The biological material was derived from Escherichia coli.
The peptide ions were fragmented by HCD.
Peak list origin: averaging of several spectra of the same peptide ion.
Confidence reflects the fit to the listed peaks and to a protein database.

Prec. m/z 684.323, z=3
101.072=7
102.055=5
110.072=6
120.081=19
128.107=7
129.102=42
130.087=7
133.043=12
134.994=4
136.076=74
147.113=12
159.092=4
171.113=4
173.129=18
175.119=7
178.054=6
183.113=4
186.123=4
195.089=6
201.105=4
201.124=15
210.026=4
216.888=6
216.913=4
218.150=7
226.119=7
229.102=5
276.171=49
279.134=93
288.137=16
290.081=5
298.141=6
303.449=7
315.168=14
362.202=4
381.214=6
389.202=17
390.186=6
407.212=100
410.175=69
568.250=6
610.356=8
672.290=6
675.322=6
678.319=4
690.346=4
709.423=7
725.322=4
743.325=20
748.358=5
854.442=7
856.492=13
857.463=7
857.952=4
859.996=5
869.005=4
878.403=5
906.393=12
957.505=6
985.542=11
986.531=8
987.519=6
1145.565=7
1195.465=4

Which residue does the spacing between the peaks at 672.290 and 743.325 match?
For a gap of 71.035, the match is alanine (A), with residue mass 71.037.

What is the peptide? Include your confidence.
EGRN[Deamidated]DVAYC[Carbamidomethyl]EFVTKYAK
Probability: 99%

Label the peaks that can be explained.
147.113 = y1, 218.150 = y2, 381.214 = y3, 610.356 = y5, 709.423 = y6, 856.492 = y7, 985.542 = y8, 1145.565 = y9, 672.290 = b6, 743.325 = b7, 906.393 = b8, 1195.465 = b10, 129.102 = y1-H2O, 130.087 = y1-NH3, 201.124 = y2-NH3, 725.322 = b7-H2O, 102.055 = a1, 878.403 = a8, 678.319 = precursor-H2O^3+, 120.081 = immonium F, 133.043 = immonium C(cam), 136.076 = immonium Y, 986.531 = y8 iso1, 987.519 = y8 iso2

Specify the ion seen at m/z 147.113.
The signal at m/z 147.113 corresponds to y1, namely the last residue (K), charge 1+.

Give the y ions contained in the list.
y1, y2, y3, y5, y6, y7, y8 and y9.

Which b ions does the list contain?
b6, b7, b8 and b10.